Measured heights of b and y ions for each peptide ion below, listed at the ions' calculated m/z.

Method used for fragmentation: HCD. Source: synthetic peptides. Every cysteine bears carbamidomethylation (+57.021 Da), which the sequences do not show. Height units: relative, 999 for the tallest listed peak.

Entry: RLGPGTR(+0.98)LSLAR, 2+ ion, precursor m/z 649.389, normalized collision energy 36
```text
175.119		999 <y1>
246.156		80 <y2>
270.192		90 <b2>
327.214		70 <b3>
359.240		20 <y3>
370.214		60 <b7++>
426.756		20 <b8++>
446.272		60 <y4>
481.288		30 <b5>
486.285		30 <y9++>
559.356		130 <y5>
582.336		70 <b6>
716.441		20 <y6>
739.421		100 <b7>
852.505		90 <b8>
874.510		20 <y8>
939.537		190 <b9>
971.563		70 <y9>
1028.585		190 <y10>
1052.621		200 <b10>
1123.658		240 <b11>
1141.669		230 <y11>
```

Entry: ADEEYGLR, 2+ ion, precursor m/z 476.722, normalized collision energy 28
```text
175.119		340 <y1>
187.071		559 <b2>
254.648		60 <y4++>
288.203		40 <y2>
316.114		130 <b3>
345.224		549 <y3>
445.157		80 <b4>
508.288		999 <y4>
637.330		769 <y5>
766.373		879 <y6>
881.400		340 <y7>
```

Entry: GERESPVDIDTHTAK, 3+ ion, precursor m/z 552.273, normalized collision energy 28
```text
147.113		50 <y1>
218.150		40 <y2>
279.156		70 <y5++>
280.127		50 <b5++>
319.198		80 <y3>
328.654		999 <b6++>
336.669		50 <y6++>
343.172		20 <b3>
378.188		130 <b7++>
393.211		230 <y7++>
435.701		310 <b8++>
450.725		150 <y8++>
456.257		90 <y4>
472.215		30 <b4>
492.243		40 <b9++>
548.785		40 <y10++>
557.304		250 <y5>
559.247		490 <b5>
600.281		10 <b11++>
668.810		40 <b12++>
672.331		679 <y6>
719.334		60 <b13++>
754.852		50 <b14++>
755.368		250 <b7>
785.415		260 <y7>
870.395		709 <b8>
900.442		809 <y8>
983.479		30 <b9>
999.511		70 <y9>
1098.506		60 <b10>
1199.554		10 <b11>
```

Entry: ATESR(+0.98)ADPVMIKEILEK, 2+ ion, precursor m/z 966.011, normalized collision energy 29
```text
147.113		50 <y1>
276.155		110 <y2>
389.167		130 <b4>
389.239		140 <y3>
502.324		60 <y4>
546.252		50 <b5>
600.357		130 <y10++>
631.366		120 <y5>
732.316		140 <b7>
759.461		140 <y6>
771.932		50 <y13++>
815.448		200 <y14++>
872.545		70 <y7>
879.969		50 <y15++>
1003.586		180 <y8>
1199.707		999 <y10>
1314.734		320 <y11>
1385.771		549 <y12>
```

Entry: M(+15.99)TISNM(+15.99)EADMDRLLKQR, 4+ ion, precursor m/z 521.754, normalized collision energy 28
```text
175.119		30 <y1>
249.090		140 <b2>
353.875		30 <y8+++>
362.174		80 <b3>
392.217		30 <y9+++>
407.275		70 <y6++>
415.896		100 <y10+++>
431.272		40 <y3>
507.922		110 <y12+++>
530.308		260 <y8++>
545.936		40 <y13+++>
563.249		180 <b5>
574.947		220 <y14+++>
587.822		999 <y9++>
612.642		130 <y15+++>
623.340		989 <y10++>
687.862		529 <y11++>
710.285		70 <b6>
761.379		120 <y12++>
839.327		30 <b7>
861.917		170 <y14++>
```

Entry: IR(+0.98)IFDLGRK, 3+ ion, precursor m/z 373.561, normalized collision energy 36
```text
147.113		90 <y1>
237.163		200 <y4++>
271.176		210 <b2>
294.677		50 <y5++>
303.214		30 <y2>
360.235		709 <y3>
368.211		160 <y6++>
384.261		70 <b3>
424.753		20 <y7++>
473.319		999 <y4>
588.346		739 <y5>
735.415		699 <y6>
848.499		40 <y7>
```

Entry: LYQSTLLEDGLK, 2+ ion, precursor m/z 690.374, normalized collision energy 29
```text
147.113		50 <y1>
277.155		290 <b2>
317.218		130 <y3>
405.213		160 <b3>
432.245		120 <y4>
492.245		30 <b4>
552.301		90 <y10++>
561.288		230 <y5>
633.832		60 <y11++>
674.372		410 <y6>
706.377		20 <b6>
787.456		270 <y7>
888.504		310 <y8>
975.536		999 <y9>
1103.594		659 <y10>
1266.658		80 <y11>
```

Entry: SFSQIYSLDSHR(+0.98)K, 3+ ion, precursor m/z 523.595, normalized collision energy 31
```text
147.113		519 <y1>
235.108		889 <b2>
264.648		80 <y4++>
304.198		90 <y2>
322.140		60 <b3>
422.220		70 <y7++>
441.257		80 <y3>
503.751		390 <y8++>
528.289		310 <y4>
560.293		270 <y9++>
643.316		400 <y5>
667.839		330 <y11++>
756.400		190 <y6>
843.432		829 <y7>
1006.495		999 <y8>
1119.579		340 <y9>
```

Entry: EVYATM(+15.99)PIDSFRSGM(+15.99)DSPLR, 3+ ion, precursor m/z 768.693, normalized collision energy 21
```text
229.118		140 <b2>
392.182		60 <b3>
463.219		60 <b4>
472.288		20 <y4>
517.756		50 <y9++>
564.266		30 <b5>
591.290		30 <y10++>
634.806		90 <y11++>
692.320		90 <y12++>
711.302		80 <b6>
757.353		160 <b13++>
797.388		999 <y14++>
870.906		320 <y15++>
921.439		440 <b8>
956.948		260 <y17++>
1038.480		370 <y18++>
```

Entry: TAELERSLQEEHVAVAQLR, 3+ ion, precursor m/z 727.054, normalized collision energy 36
```text
173.092		150 <b2>
175.119		120 <y1>
288.203		20 <y2>
302.135		90 <b3>
415.219		10 <b4>
416.262		30 <y3>
447.269		100 <y8++>
487.299		150 <y4>
511.791		20 <y9++>
514.772		30 <b9++>
579.293		30 <b10++>
586.367		210 <y5>
643.815		20 <b11++>
657.404		999 <y6>
700.362		30 <b6>
712.344		300 <b12++>
756.473		539 <y7>
761.878		70 <b13++>
787.394		30 <b7>
797.397		80 <b14++>
818.450		20 <y14++>
846.931		30 <b15++>
882.450		20 <b16++>
882.971		40 <y15++>
893.532		140 <y8>
900.479		80 <b8>
939.513		60 <y16++>
946.479		10 <b17++>
1004.035		90 <y17++>
1022.574		40 <y9>
1028.537		80 <b9>
1039.553		30 <y18++>
1151.617		30 <y10>
1157.580		120 <b10>
1286.622		370 <b11>
1423.681		10 <b12>
```

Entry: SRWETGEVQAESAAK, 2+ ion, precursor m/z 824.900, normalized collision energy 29
```text
147.113		689 <y1>
218.150		889 <y2>
244.140		110 <b2>
289.187		220 <y3>
376.219		999 <y4>
505.262		170 <y5>
537.254		370 <b9++>
559.262		140 <b4>
572.773		240 <b10++>
576.299		180 <y6>
637.294		120 <b11++>
680.810		460 <b12++>
704.357		140 <y7>
803.426		120 <y8>
846.374		559 <b7>
945.442		619 <b8>
989.490		130 <y10>
1073.501		629 <b9>
1090.537		380 <y11>
1144.538		180 <b10>
1273.581		849 <b11>
1360.613		380 <b12>
1405.659		150 <y13>
1431.650		809 <b13>
1502.687		699 <b14>
```

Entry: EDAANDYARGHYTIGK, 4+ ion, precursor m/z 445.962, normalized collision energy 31
```text
147.113		220 <y1>
204.134		719 <y2>
245.077		130 <b2>
291.168		60 <y5++>
316.114		20 <b3>
317.218		370 <y3>
334.854		10 <y9+++>
359.698		20 <y6++>
388.208		30 <y7++>
389.209		250 <y10+++>
418.266		360 <y4>
427.551		180 <y11+++>
465.565		230 <y12+++>
466.259		110 <y8++>
489.244		280 <y13+++>
501.778		529 <y9++>
512.923		30 <y14+++>
532.226		10 <b10++>
581.329		330 <y5>
583.309		839 <y10++>
640.823		929 <y11++>
697.844		999 <y12++>
718.388		10 <y6>
733.363		380 <y13++>
775.410		30 <y7>
1002.548		10 <y9>
```

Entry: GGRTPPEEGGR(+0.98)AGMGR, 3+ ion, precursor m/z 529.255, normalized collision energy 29
```text
175.119		30 <y1>
232.140		90 <y2>
235.130		210 <b5++>
246.123		30 <y5++>
271.151		20 <b3>
283.656		180 <b6++>
348.177		130 <b7++>
363.181		80 <y3>
372.199		110 <b4>
381.687		20 <y8++>
412.698		150 <b8++>
420.202		699 <y4>
441.209		40 <b9++>
469.720		80 <b10++>
491.239		999 <y5>
607.783		30 <y12++>
695.347		420 <b7>
705.346		70 <y7>
762.368		170 <y8>
824.390		290 <b8>
881.411		110 <b9>
891.410		70 <y9>
938.433		120 <b10>
```